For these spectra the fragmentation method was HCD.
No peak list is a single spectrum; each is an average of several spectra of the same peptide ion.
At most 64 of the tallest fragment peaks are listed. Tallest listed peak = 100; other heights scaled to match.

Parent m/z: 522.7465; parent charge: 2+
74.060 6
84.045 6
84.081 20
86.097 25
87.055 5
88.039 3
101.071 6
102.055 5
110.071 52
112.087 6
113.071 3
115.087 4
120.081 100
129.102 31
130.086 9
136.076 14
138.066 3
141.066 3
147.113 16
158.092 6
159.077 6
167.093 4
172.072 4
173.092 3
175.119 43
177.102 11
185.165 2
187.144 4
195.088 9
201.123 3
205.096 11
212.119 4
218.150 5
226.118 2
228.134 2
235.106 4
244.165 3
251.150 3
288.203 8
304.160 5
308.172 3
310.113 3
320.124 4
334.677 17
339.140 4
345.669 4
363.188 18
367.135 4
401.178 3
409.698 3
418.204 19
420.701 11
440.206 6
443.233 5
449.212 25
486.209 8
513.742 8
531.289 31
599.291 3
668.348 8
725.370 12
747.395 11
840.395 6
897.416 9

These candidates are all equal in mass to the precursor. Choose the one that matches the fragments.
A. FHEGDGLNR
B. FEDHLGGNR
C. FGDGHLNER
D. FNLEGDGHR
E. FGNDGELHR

C, sequence FGDGHLNER. Match counts for b and y ions: 3 for A, 3 for B, 14 for C, 3 for D and 6 for E.

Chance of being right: 0.99
Fragment ions:
84.045 → E-H2O immonium
86.097 → L/I immonium
87.055 → N immonium
88.039 → D immonium
102.055 → E immonium
110.071 → H immonium
112.087 → R-NH3 immonium
120.081 → F immonium
158.092 → y1-NH3
167.093 → int. GH-CO
175.119 → y1
177.102 → a2
195.088 → int. GH
205.096 → b2
228.134 → int. LN
251.150 → int. HL
304.160 → y2
308.172 → int. GHL
310.113 → int. DGH
320.124 → b3
334.677 → y5^2
363.188 → y6^2
367.135 → int. GDGH
401.178 → y3-NH3
418.204 → y3
420.701 → y7^2
440.206 → y8-H2O^2
449.212 → y8^2
513.742 → precursor-H2O^2
531.289 → y4
668.348 → y5
725.370 → y6
840.395 → y7
897.416 → y8